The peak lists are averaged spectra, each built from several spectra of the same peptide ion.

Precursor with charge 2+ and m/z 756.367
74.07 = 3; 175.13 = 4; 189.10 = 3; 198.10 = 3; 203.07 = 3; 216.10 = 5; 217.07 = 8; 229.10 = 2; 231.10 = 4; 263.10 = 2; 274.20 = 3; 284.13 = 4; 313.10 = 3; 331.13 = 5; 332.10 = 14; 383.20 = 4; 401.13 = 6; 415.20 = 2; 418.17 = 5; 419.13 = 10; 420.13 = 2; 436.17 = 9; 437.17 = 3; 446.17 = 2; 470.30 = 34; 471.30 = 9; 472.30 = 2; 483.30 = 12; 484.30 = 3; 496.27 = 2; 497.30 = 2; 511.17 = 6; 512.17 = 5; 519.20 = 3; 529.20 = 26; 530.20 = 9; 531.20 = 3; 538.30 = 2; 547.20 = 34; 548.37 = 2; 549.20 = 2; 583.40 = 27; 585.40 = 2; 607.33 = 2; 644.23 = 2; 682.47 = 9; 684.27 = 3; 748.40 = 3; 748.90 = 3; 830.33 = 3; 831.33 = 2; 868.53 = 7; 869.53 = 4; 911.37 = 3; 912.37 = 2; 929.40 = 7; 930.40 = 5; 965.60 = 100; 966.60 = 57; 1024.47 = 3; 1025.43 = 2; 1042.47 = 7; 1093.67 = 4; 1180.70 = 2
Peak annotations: 175.13 is y(1) +R, 419.13 is y(3) +DE, 547.20 is y(4) +Q, 644.23 is y(5) +P, 929.40 is y(8) +TAL, 332.10 is b(3) +M[Oxidation]AL, 446.17 is b(4) +N, 583.40 is b(5) +H, 684.27 is b(6) +T, 868.53 is b(8) +AL, 965.60 is b(9) +P, 483.30 is b(9)^2, 1093.67 is b(10) +Q, 401.13 is y(3)-H2O, 529.20 is y(4)-H2O, 911.37 is y(8)-H2O, 418.17 is a(4), 420.13 is y(3)+i, 530.20 is y(4)-H2O+i, 548.37 is y(4)+i, 869.53 is b(8)+i, 966.60 is b(9)+i
Assignment: M[Oxidation]ALNHTALPQDER (99%)
Mods: oxidation on M1; Bond coverage: 8 of 12; Residues whose order the peaks leave open: M1-L3, A7-L8, D11-E12

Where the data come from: The biological material was derived from Rattus norvegicus. The fragmentation method was CID. Fragment masses are of low resolution, good to about 0.5 m/z.